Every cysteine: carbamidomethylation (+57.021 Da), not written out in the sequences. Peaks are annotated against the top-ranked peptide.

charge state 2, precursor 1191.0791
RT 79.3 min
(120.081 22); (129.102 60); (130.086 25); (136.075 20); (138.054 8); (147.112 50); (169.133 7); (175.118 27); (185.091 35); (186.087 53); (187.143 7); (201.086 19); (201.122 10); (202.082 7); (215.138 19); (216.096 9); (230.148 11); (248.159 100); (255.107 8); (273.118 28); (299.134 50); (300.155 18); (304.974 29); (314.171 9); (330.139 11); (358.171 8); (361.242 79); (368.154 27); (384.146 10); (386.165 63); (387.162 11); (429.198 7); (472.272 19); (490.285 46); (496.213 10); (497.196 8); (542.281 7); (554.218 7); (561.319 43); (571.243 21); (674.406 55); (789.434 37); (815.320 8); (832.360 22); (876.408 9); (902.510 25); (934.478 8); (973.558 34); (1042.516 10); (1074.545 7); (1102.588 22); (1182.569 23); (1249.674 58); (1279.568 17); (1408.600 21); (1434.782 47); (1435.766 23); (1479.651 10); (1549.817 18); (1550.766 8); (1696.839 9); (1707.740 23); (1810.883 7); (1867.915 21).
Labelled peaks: [(147.112, "y1 +K"), (248.159, "y2 +T"), (361.242, "y3 +L"), (490.285, "y4 +E"), (561.319, "y5 +A"), (674.406, "y6 +L"), (789.434, "y7 +D"), (902.510, "y8 +L"), (973.558, "y9 +A"), (1102.588, "y10 +E"), (1249.674, "y11 +F"), (1434.782, "y13 +GK"), (1549.817, "y14 +D"), (1867.915, "y17 +GNF"), (934.478, "y17²⁺"), (185.091, "b2 +(ac)-AA"), (299.134, "b3 +N"), (386.165, "b4 +S"), (571.243, "b6 +QG"), (832.360, "b8 +NF"), (1279.568, "b12"), (1408.600, "b13 +E"), (1479.651, "b14 +A"), (1707.740, "b16 +LD"), (129.102, "y1-H2O"), (130.086, "y1-NH3"), (230.148, "y2-H2O"), (472.272, "y4-H2O"), (368.154, "b4-H2O"), (496.213, "b5-H2O"), (497.196, "b5-NH3"), (554.218, "b6-NH3"), (815.320, "b8-NH3"), (358.171, "a4"), (1182.569, "p-NH3²⁺"), (186.087, "int. AN"), (187.143, "int. LT-CO"), (201.086, "int. EA"), (202.082, "int. NS"), (215.138, "int. LT"), (216.096, "int. SQ"), (255.107, "int. ANS-H2O"), (273.118, "int. ANS"), (300.155, "int. ALD"), (314.171, "int. EAL"), (330.139, "int. NSQ"), (387.162, "int. NSQG"), (429.198, "int. EALD"), (120.081, "immonium F")]
Candidates: {"(ac)-AANSQGNFDGKFEALDLAELTK": "99%"}
PTMs: acetylation on the N-terminus
Molecular formula: C104H161N27O37
Error: -4.6 ppm
Intensity explained: 88%
From protein: FUN14 domain-containing protein 2 (Fundc2, Q9D6K8)
Protein's organism: Mus musculus
Residues whose order the peaks leave open: A1-A2, N7-F8, G10-K11

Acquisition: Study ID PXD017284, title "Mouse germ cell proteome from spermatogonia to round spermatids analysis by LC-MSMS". Organism of origin: Mus musculus. Recorded for this sample: material: male germ cells; fraction: fraction 2. The proteins had been digested by trypsin. The fragmentation method was HCD, and the measurements were made on Q Exactive HF.